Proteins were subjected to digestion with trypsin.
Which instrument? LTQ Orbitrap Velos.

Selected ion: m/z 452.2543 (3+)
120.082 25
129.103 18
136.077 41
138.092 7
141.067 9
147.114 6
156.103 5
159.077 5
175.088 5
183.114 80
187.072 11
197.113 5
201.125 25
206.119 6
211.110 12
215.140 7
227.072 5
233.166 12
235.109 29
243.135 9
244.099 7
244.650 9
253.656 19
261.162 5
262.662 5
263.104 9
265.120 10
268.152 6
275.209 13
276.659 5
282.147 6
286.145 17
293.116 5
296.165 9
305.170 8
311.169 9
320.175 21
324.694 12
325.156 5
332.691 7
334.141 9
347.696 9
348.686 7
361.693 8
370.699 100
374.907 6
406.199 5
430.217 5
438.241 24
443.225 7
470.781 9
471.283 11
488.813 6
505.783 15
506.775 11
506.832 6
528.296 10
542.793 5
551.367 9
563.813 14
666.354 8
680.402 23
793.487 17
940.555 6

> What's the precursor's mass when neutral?
Using (m/z − 1.00728) × 3, the mass is 1353.741 Da.

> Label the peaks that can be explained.
147.114: y_1 +K; 275.209: y_2 +K; 680.402: y_5 +EYL; 793.487: y_6 +L; 940.555: y_7 +F; 470.781: y_7++; 528.296: y_8++ +D; 563.813: y_9++ +A; 129.103: y_1-H2O; 211.110: b_2-H2O; 282.147: b_3-H2O; 201.125: a_2; 334.141: internal ADF; 406.199: internal LEY; 120.082: imm F; 136.077: imm Y

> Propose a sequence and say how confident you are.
{"EVADFLEYLKK": "confident"}

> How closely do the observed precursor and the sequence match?
m/z (calc) = 452.2466; error = +17.0 ppm.

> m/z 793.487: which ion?
That's y_6 at m/z 793.487, in other words the last 6 residues (LEYLKK), charge 1+.

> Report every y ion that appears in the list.
y1, y2, y5, y6, y7, y8 and y9.

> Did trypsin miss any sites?
Total missed: 1 (after K10).